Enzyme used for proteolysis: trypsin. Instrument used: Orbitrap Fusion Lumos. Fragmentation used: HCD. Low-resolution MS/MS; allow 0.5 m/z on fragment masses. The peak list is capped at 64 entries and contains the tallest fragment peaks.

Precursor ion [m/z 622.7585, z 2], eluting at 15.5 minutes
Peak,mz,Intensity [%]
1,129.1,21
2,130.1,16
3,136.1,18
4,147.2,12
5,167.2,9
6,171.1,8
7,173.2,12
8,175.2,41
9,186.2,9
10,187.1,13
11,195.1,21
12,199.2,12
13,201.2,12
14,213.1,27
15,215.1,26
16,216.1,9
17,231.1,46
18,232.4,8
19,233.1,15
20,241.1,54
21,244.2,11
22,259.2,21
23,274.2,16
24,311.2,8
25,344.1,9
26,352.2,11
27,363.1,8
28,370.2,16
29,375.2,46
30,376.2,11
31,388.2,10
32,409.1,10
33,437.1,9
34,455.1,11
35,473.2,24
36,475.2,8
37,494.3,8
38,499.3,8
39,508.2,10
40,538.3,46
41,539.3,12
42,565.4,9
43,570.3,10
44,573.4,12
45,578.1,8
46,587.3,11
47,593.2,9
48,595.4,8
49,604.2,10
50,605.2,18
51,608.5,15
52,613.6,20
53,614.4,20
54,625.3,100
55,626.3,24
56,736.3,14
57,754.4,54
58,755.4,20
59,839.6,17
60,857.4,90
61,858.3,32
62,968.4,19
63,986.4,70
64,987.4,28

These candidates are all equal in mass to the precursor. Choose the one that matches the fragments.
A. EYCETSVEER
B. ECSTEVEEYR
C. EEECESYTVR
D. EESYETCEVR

C. Matched b and y ions per candidate: 2 for A, 2 for B, 10 for C and 5 for D.

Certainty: near certain, 99%
Peak labels: 136.1 imm(Y), 175.2 y1, 231.1 a2, 241.1 b2-H2O, 259.2 b2, 274.2 y2, 370.2 b3-H2O, 375.2 y3, 376.2 y3 isotope, 388.2 b3, 473.2 b4-H2O, 538.3 y4, 539.3 y4 isotope, 625.3 y5, 626.3 y5 isotope, 736.3 y6-H2O, 754.4 y6, 755.4 y6 isotope, 857.4 y7, 858.3 y7 isotope, 968.4 y8-H2O, 986.4 y8, 987.4 y8 isotope